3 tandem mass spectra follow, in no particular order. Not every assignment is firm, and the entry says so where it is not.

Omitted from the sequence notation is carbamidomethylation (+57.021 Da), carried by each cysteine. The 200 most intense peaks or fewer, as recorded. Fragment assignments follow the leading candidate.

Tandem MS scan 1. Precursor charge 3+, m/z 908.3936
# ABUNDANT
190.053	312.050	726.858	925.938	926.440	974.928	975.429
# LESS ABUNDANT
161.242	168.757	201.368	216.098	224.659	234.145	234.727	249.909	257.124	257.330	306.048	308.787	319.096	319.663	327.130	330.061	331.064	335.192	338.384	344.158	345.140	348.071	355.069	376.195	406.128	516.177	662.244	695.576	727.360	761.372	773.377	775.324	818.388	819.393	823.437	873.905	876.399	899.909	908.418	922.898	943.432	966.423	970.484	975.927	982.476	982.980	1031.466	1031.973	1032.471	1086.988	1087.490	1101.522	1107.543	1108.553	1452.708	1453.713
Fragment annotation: 234.145 [y2]; 335.192 [y3]; 970.484 [y10]; 1107.543 [y11]; 1452.708 [y14]; 726.858 [y14^2]; 974.928 [y18^2]; 1031.466 [y19^2]; 190.053 [b1]; 319.096 [b2]; 406.128 [b3]; 662.244 [b5]; 775.324 [b6]; 761.372 [y15-H3PO4^2]; 818.388 [y16-H3PO4^2]; 922.898 [y17-NH3^2]; 925.938 [y18-H3PO4^2]; 982.476 [y19-H3PO4^2]; 1086.988 [y20-NH3^2]; 516.177 [b4-H2O]; 216.098 [internal SQ]; 257.124 [internal QQ]; 327.130 [internal ESQ-H2O]; 344.158 [internal SQQ]; 345.140 [internal ESQ]; 727.360 [y14^2 iso1]; 926.440 [y18-H3PO4^2 iso1]; 975.429 [y18^2 iso1]; 975.927 [y18^2 iso2]; 982.980 [y19-H3PO4^2 iso1]; 1031.973 [y19^2 iso1]; 1032.471 [y19^2 iso2]; 1087.490 [y20-NH3^2 iso1]; 1108.553 [y11 iso1]; 1453.713 [y14 iso1]
Sequence: [Acetyl]-M[Oxidation]ESQQLSQNS[Phospho]PTFHGSAYASVTSK
Conf.: 98%

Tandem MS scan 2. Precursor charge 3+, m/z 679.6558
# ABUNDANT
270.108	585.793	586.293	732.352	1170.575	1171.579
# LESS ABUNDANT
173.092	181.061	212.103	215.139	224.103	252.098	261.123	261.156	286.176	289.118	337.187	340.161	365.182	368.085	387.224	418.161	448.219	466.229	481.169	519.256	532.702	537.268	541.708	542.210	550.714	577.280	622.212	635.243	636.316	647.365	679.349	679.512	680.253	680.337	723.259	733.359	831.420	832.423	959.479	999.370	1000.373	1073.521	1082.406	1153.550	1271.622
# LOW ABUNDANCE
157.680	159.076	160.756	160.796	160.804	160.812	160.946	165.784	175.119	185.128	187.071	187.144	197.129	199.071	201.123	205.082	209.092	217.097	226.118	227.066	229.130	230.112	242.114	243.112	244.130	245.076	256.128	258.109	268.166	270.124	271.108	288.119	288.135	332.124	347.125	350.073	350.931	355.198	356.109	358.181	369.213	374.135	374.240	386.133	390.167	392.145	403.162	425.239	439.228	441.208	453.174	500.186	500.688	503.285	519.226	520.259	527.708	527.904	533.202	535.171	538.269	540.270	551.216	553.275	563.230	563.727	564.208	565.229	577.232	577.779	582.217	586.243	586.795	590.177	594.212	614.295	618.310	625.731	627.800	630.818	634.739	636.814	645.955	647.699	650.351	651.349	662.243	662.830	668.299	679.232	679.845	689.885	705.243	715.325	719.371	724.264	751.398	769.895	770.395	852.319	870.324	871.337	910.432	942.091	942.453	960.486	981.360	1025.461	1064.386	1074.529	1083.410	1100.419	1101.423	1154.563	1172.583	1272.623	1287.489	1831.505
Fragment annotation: 261.156 [y2]; 374.240 [y3]; 503.285 [y4]; 618.310 [y5]; 732.352 [y6]; 831.420 [y7]; 959.479 [y8]; 1073.521 [y9]; 537.268 [y9^2]; 1170.575 [y10]; 585.793 [y10^2]; 1271.622 [y11]; 636.316 [y11^2]; 368.085 [b3]; 481.169 [b4]; 582.217 [b5]; 244.130 [y2-NH3]; 715.325 [y6-NH3]; 942.453 [y8-NH3]; 1153.550 [y10-NH3]; 577.280 [y10-NH3^2]; 627.800 [y11-NH3^2]; 719.371 [y13-H2O^2]; 769.895 [y14-H2O^2]; 199.071 [b2-H3PO4]; 270.108 [b3-H3PO4]; 350.073 [b3-H2O]; 564.208 [b5-H2O]; 635.243 [b6-H2O]; 453.174 [a4]; 173.092 [internal TA]; 185.128 [internal AI]; 187.144 [internal IT-CO]; 197.129 [internal IT-H2O]; 212.103 [internal PN]; 215.139 [internal IT]; 227.066 [internal DE-H2O]; 243.112 [internal NQ]; 245.076 [internal DE]; 268.166 [internal AIT-H2O]; 286.176 [internal AIT]; 340.161 [internal PNQ]; 387.224 [internal TALT]; 439.228 [internal PNQV]; 441.208 [internal TPNQ]; 553.275 [internal PNQVN]; 668.299 [internal PNQVND]; 271.108 [b3-H3PO4 iso1]; 577.779 [y10-NH3^2 iso1]; 586.293 [y10^2 iso1]; 586.795 [y10^2 iso2]; 636.814 [y11^2 iso1]; 733.359 [y6 iso1]; 770.395 [y14-H2O^2 iso1]; 832.423 [y7 iso1]; 960.486 [y8 iso1]; 1074.529 [y9 iso1]; 1154.563 [y10-NH3 iso1]; 1171.579 [y10 iso1]; 1172.583 [y10 iso2]; 1272.623 [y11 iso1]
Sequence: [Acetyl]-SS[Phospho]AITALTPNQVNDELNK
Conf.: 85%
Other possibilities: [Acetyl]-S[Phospho]SAITALTPNQVNDELNK [15%]
Positional isomers that this scan does not fully resolve.

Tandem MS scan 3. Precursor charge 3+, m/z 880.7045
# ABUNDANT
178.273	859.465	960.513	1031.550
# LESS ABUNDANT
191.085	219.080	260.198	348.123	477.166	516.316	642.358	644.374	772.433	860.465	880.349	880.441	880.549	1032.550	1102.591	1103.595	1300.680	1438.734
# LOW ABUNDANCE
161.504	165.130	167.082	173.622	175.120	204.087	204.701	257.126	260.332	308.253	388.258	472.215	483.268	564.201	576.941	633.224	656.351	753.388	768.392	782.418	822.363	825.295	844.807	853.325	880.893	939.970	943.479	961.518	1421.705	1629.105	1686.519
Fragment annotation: 260.198 [y2]; 388.258 [y3]; 516.316 [y4]; 644.374 [y5]; 772.433 [y6]; 859.465 [y7]; 960.513 [y8]; 1031.550 [y9]; 1102.591 [y10]; 1300.680 [y12]; 219.080 [b2]; 348.123 [b3]; 477.166 [b4]; 564.201 [b5]; 825.295 [b8]; 943.479 [y8-NH3]; 633.224 [b6-H2O]; 191.085 [a2]; 257.126 [internal QQ]; 472.215 [internal SQQQ]; 860.465 [y7 iso1]; 961.518 [y8 iso1]; 1032.550 [y9 iso1]; 1103.595 [y10 iso1]
Sequence: M[Oxidation]AEESSSSSSSSS[Phospho]PTAATSQQQQLK
Conf.: 50%
Other possibilities: M[Oxidation]AEESSSSSSSS[Phospho]SPTAATSQQQQLK [15%]; M[Oxidation]AEESSSSSS[Phospho]SSSPTAATSQQQQLK [10%]; M[Oxidation]AEESSSSSSS[Phospho]SSPTAATSQQQQLK [10%]
Positional isomers that this scan does not fully resolve.

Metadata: Species in the dataset: Saccharomyces cerevisiae and Homo sapiens. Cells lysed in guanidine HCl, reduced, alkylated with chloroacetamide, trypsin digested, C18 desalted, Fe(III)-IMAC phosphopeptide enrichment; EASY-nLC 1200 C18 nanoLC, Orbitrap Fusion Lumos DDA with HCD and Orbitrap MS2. MS used: Orbitrap Fusion Lumos.